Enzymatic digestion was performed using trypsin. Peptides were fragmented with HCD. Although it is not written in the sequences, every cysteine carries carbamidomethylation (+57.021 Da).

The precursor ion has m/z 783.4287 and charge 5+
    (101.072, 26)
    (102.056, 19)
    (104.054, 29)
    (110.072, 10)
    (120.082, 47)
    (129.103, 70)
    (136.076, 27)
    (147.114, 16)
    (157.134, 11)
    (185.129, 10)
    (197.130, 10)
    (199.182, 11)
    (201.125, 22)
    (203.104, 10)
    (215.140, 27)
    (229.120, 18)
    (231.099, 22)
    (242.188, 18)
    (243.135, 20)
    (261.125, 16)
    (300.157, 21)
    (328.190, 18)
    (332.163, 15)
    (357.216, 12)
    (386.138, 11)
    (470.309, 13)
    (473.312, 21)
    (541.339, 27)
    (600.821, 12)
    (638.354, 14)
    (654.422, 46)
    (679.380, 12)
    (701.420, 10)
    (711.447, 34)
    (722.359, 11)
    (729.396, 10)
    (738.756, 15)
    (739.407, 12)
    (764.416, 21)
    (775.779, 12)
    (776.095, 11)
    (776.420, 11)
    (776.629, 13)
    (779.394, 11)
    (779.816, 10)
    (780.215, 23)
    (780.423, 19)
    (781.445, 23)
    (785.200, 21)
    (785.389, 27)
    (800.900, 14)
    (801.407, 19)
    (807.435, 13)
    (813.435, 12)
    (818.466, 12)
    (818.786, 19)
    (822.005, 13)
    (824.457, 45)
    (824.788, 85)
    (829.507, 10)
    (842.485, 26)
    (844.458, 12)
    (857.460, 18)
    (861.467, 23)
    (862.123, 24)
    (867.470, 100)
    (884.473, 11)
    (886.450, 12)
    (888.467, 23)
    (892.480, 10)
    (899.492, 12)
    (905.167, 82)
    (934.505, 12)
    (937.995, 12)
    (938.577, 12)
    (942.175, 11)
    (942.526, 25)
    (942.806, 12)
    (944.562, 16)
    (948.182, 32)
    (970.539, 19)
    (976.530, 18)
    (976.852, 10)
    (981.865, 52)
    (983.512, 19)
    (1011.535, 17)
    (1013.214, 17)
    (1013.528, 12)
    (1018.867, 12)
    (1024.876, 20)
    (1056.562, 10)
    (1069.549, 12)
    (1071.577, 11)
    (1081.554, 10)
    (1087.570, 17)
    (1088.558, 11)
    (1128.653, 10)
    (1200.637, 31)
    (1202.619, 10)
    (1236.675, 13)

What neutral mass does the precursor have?
Using (m/z − 1.00728) × 5, the mass is 3912.107 Da.

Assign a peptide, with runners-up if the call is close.
LKDIALGMQTEIEEQDDILDRLTTKVDKLDVNIK
Probability: 99%
Next best: nothing close

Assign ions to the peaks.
{"y22+++": 867.470, "y21+++ isotope": 824.788, "y23+++": 905.167, "y1-H2O": 129.103, "y25+++": 981.865, "b6": 654.422, "y21+++": 824.457, "b7": 711.447, "y24+++": 948.182, "b11": 1200.637, "imm. M": 104.054, "b5": 541.339, "imm. Q": 101.072, "b8": 842.485, "y20+++": 781.445, "y4": 473.312, "internal DIA": 300.157, "b9": 970.539, "imm. E": 102.056, "internal LDV": 328.190, "b2": 242.188, "y1": 147.114, "y19+++": 738.756, "y14++": 822.005, "b3": 357.216, "b11++": 600.821, "b19-H2O++": 1069.549, "y6": 701.420, "parent-H2O^5": 779.816}

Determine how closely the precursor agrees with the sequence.
The computed m/z is 783.4226; the error is therefore +7.8 ppm.

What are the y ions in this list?
y1, y4, y6, y14, y19, y20, y21, y22, y23, y24 and y25.